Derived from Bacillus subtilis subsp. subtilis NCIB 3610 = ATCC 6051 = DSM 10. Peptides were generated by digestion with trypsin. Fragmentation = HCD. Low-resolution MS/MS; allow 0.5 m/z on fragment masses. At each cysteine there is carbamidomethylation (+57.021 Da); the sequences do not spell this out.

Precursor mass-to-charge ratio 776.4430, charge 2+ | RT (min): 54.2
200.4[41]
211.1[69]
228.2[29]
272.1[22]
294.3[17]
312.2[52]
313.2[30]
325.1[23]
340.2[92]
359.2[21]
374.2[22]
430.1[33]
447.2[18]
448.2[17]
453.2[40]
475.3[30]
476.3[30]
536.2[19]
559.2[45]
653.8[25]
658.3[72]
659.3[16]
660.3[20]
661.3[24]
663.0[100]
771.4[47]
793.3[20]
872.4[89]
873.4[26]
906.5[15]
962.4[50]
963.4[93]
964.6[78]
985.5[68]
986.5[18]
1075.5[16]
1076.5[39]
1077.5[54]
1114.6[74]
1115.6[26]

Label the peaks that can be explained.
mz,ion
211.1,b2-NH3
228.2,b2
272.1,y2
325.1,b3
359.2,y3
430.1,y4
559.2,y5
653.8,y12-H2O^2+
658.3,y6
659.3,y6 iso1
663.0,y12^2+
771.4,y7
872.4,y8
873.4,y8 iso1
985.5,y9
986.5,y9 iso1
1114.6,y10
1115.6,y10 iso1

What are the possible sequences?
NLPLELTLVEASPR
Probability correct: 99%
Other candidates: none

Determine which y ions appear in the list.
y2, y3, y4, y5, y6, y7, y8, y9, y10 and y12.

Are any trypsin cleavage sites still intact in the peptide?
The peptide contains none.

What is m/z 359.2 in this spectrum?
Peak at m/z 359.2, assigned y3: the last 3 residues (SPR), charge 1+.

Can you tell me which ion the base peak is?
The peak at m/z 663.0 is assigned to y12^2+, which represents the last 12 residues (PLELTLVEASPR), charge 2+.